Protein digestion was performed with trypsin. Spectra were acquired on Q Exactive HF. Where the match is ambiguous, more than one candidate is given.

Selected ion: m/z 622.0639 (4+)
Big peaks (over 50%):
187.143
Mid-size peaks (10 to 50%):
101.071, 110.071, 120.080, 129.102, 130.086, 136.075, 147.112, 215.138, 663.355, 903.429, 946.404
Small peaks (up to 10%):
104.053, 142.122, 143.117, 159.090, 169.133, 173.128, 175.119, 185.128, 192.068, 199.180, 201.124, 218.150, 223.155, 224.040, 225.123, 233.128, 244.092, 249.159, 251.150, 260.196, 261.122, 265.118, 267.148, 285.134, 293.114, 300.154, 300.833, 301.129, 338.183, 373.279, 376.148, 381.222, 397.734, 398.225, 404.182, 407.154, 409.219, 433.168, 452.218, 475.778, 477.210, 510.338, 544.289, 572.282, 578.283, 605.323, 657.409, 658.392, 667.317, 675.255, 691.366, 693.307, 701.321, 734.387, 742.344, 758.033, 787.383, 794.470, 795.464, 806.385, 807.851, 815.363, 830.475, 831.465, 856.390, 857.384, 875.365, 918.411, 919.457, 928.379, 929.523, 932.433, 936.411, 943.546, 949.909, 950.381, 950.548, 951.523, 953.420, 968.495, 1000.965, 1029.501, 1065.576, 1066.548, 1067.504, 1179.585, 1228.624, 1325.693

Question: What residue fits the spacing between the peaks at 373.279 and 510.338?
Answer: The step is 137.059; histidine (H) has residue mass 137.059 and matches it.

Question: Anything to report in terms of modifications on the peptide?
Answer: No, none to report.

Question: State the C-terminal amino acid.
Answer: K (lysine).

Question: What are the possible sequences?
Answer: TLASLHYENMPYDGVHFHILK, 99%

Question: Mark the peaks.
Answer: 104.053 (immonium M) | 110.071 (immonium H) | 120.080 (immonium F) | 129.102 (y1-H2O) | 130.086 (y1-NH3) | 136.075 (immonium Y) | 147.112 (y1) | 173.128 (int. SL-CO) | 185.128 (int. LA) | 187.143 (y3^2) | 201.124 (int. SL) | 215.138 (b2) | 223.155 (int. LH-CO) | 233.128 (int. PY-CO) | 244.092 (int. EN) | 251.150 (int. LH) | 260.196 (y2) | 261.122 (int. PY) | 265.118 (int. YE-CO) | 285.134 (int. HF) | 293.114 (int. YE) | 301.129 (int. HY) | 338.183 (int. SLH) | 373.279 (y3) | 376.148 (int. PYD) | 397.734 (y6^2) | 407.154 (int. YEN) | 409.219 (int. ASLH) | 433.168 (int. PYDG) | 475.778 (y8^2) | 510.338 (y4) | 657.409 (y5) | 663.355 (y11^2) | 667.317 (y16^3) | 794.470 (y6) | 950.548 (y8) | 1029.501 (b9) | 1065.576 (y9) | 1228.624 (y10) | 1325.693 (y11)